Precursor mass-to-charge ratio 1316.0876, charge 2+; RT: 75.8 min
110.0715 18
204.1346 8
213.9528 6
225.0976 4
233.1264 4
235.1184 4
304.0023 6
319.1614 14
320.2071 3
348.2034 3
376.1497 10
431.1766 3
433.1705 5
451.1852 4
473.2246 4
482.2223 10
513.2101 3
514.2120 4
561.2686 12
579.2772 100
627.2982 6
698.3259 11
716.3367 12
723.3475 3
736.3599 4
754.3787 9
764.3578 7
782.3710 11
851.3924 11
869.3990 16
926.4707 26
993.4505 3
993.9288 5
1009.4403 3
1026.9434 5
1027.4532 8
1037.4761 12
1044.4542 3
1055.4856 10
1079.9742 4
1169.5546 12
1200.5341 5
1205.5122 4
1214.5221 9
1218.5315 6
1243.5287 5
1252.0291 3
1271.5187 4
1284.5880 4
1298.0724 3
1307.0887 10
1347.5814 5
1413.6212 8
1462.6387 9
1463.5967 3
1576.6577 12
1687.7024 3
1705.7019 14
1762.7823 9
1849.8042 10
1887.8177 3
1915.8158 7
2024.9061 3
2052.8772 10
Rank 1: ITEEATHSWYEDNEPLHPYDGK
Certainty: 99%
Other possibilities: none close
Modified residues: none
Calculated mass: 2630.1561 Da
Precursor mass error: +1.7 ppm
Share of listed intensity explained: 86%
Backbone bonds with an ion: 16 of 21
Protein: Membrane-bound hydrogenase 1 large subunit (hyaB, A0AAI8QGT9)
Order not shown by the fragments: I1-E4, P15-L16, G21-K22
Fragment annotation:
110.0715 18 Imm-H
204.1346 8 y2
213.9528 6 unassigned
225.0976 4 int. HS
233.1264 4 unassigned
235.1184 4 int. HP
304.0023 6 unassigned
319.1614 14 y3
320.2071 3 unassigned
348.2034 3 int. PLH
376.1497 10 int. PYD
431.1766 3 int. TEEA
433.1705 5 int. PYDG
451.1852 4 unassigned
473.2246 4 b4
482.2223 10 y4
513.2101 3 int. HPYD
514.2120 4 unassigned
561.2686 12 y5-H2O
579.2772 100 y5
627.2982 6 b6-H2O
698.3259 11 y6-H2O
716.3367 12 y6
723.3475 3 int. PLHPYD
736.3599 4 unassigned
754.3787 9 unassigned
764.3578 7 b7-H2O
782.3710 11 b7
851.3924 11 b8-H2O
869.3990 16 b8
926.4707 26 y8
993.4505 3 unassigned
993.9288 5 y16²⁺
1009.4403 3 unassigned
1026.9434 5 b17²⁺
1027.4532 8 b17²⁺ isotope
1037.4761 12 b9-H2O
1044.4542 3 y17²⁺
1055.4856 10 b9
1079.9742 4 y18²⁺
1169.5546 12 y10
1200.5341 5 b10-H2O
1205.5122 4 b20-H2O²⁺
1214.5221 9 b20²⁺
1218.5315 6 b10
1243.5287 5 unassigned
1252.0291 3 unassigned
1271.5187 4 unassigned
1284.5880 4 y11
1298.0724 3 unassigned
1307.0887 10 precursor-H2O²⁺
1347.5814 5 b11
1413.6212 8 y12
1462.6387 9 unassigned
1463.5967 3 unassigned
1576.6577 12 b13
1687.7024 3 b14-H2O
1705.7019 14 b14
1762.7823 9 y14
1849.8042 10 y15
1887.8177 3 unassigned
1915.8158 7 b16
2024.9061 3 a17
2052.8772 10 b17

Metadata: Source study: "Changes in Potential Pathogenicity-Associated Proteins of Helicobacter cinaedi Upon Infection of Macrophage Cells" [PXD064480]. The sample originates from Helicobacter cinaedi CCUG 18818 = ATCC BAA-847. The proteins underwent trypsin digestion. The peptides were measured on Q Exactive HF.